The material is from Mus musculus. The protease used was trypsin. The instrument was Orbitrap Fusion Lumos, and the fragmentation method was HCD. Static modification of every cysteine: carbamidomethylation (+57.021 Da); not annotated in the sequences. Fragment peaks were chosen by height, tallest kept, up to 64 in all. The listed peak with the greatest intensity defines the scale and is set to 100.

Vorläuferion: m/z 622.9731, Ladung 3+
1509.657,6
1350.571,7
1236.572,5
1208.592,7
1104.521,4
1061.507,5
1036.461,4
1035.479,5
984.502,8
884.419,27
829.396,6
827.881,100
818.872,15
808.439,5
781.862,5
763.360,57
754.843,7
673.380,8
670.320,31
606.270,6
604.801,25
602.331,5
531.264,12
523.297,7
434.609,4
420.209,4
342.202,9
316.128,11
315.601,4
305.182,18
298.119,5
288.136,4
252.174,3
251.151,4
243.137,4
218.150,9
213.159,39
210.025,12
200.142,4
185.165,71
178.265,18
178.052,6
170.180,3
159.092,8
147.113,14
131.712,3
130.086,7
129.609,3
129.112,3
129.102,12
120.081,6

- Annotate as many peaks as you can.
  y_1 +K: 147.113
y_2 +A: 218.150
y_3 +S: 305.182
y_4 +D: 420.209
y_6 +GE: 606.270
y_10^2+: 531.264
y_11 +F: 1208.592
y_11^2+: 604.801
y_12^2+ +M: 670.320
y_13^2+ +W: 763.360
y_14^2+ +E: 827.881
y_15^2+ +L: 884.419
b_2 +VL: 213.159
b_3 +E: 342.202
b_13^2+: 781.862
y_1-H2O: 129.102
y_1-NH3: 130.086
y_13-NH3^2+: 754.843
y_14-H2O^2+: 818.872
a_2: 185.165
int. EW-CO: 288.136
int. EW-H2O: 298.119
int. EW: 316.128
imm. F: 120.081
imm. R: 129.112
imm. W: 159.092

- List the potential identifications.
  VLEWMFGRIEGEDSAK
Probability: 99%